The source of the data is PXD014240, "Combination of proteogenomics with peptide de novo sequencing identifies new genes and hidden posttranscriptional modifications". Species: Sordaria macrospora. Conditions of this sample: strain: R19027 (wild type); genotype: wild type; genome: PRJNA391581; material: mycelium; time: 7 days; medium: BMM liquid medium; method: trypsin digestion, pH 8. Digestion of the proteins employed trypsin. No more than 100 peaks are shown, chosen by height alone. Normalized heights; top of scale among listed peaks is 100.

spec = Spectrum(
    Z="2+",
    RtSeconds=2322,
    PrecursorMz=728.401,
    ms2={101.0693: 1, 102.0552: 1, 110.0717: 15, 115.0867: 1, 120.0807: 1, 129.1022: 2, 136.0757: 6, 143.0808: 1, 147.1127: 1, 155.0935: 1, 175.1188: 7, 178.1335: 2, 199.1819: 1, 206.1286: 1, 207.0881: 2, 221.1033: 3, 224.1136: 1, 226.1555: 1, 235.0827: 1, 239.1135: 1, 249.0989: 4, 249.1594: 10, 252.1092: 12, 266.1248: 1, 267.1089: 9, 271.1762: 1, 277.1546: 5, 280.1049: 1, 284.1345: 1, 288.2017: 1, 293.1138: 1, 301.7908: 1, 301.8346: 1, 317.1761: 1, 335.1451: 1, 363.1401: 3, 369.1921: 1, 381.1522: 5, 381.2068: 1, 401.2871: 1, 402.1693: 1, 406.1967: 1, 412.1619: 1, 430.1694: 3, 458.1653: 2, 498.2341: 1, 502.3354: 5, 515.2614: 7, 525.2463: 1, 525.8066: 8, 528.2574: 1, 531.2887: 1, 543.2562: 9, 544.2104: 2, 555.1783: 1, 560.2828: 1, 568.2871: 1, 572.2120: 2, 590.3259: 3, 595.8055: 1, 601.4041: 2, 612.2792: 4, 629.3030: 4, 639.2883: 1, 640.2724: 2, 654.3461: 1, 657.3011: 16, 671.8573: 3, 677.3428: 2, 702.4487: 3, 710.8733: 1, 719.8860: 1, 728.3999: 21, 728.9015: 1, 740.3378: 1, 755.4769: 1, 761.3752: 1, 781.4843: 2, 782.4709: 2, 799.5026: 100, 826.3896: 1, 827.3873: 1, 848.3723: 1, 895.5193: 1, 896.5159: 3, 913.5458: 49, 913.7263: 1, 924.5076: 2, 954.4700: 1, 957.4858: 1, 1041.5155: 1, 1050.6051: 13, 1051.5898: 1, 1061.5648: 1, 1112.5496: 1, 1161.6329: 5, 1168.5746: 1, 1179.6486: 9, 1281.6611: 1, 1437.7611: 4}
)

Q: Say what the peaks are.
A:
Imm-E: 102.0552
Imm-H: 110.0717
Imm-Y: 136.0757
y1: 175.1188
internal HN-CO: 224.1136
internal EH-CO: 239.1135
internal EH-H2O: 249.0989
a2: 249.1594
internal HN: 252.1092
internal EH: 267.1089
y2-NH3: 271.1762
b2: 277.1546
y2: 288.2017
internal YE: 293.1138
internal EHN-H2O: 363.1401
internal EHN: 381.1522
y3: 401.2871
b3: 406.1967
internal YEH-H2O: 412.1619
internal YEH: 430.1694
y4: 502.3354
a4: 515.2614
b4-H2O: 525.2463
y9^2+: 525.8066
b9^2+: 528.2574
b4: 543.2562
y10^2+: 590.3259
y5: 601.4041
a5: 629.3030
b5-H2O: 639.2883
b5-NH3: 640.2724
b5: 657.3011
y11^2+: 671.8573
y6: 702.4487
parent-NH3^2+: 719.8860
parent^2+: 728.3999
parent^2+ isotope: 728.9015
y7-NH3: 782.4709
y7: 799.5026
y8-NH3: 896.5159
y8: 913.5458
b8: 954.4700
y9: 1050.6051
y10-H2O: 1161.6329
y10: 1179.6486

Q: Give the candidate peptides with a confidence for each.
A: LYEHNPTVTLLR - firm

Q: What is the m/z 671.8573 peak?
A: Ion y11^2+ is the peak at m/z 671.8573: the last 11 residues (YEHNPTVTLLR), charge 2+.

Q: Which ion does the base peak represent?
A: m/z 799.5026: y7, the last 7 residues (PTVTLLR), charge 1+.